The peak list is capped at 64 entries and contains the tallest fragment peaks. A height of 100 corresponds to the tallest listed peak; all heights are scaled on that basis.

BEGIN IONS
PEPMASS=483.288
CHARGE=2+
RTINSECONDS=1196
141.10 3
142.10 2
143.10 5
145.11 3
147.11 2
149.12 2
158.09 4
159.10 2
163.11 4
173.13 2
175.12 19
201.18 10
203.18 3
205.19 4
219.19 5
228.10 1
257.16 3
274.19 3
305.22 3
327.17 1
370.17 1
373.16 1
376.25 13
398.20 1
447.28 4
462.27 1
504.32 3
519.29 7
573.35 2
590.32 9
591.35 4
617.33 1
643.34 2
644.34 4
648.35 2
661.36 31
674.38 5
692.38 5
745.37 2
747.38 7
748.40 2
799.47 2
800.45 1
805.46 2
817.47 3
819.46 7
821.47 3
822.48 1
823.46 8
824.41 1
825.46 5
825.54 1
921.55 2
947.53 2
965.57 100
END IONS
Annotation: y1 +R at 175.12; y2 +V at 274.19; y4 +ST at 462.27; y5 +G at 519.29; y6 +A at 590.32; b1 +[iTRAQ8plex]-A at 376.25; b2 +A at 447.28; b4 +GS at 591.35; b5 +T at 692.38; y1-NH3 at 158.09; y2-NH3 at 257.16; b5-H2O at 674.38; precursor at 965.57
Peptide call: [iTRAQ8plex]-AAGSTVR (very high)
Mods: an iTRAQ 8-plex tag on the N-terminus
Theoretical neutral mass: 964.5608 Da
Bonds covered: 6 of 6
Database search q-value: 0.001
Precursor neutral mass: 964.561 Da
Order not fixed by the main ion series: none

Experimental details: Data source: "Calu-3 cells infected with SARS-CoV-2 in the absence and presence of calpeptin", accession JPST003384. The biological material was derived from Homo sapiens. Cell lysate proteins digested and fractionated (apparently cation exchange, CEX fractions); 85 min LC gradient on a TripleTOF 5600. Conditions of this sample: strain: Calu-3; material: cells. For digestion, trypsin was used. The spectra were recorded on TripleTOF 5600.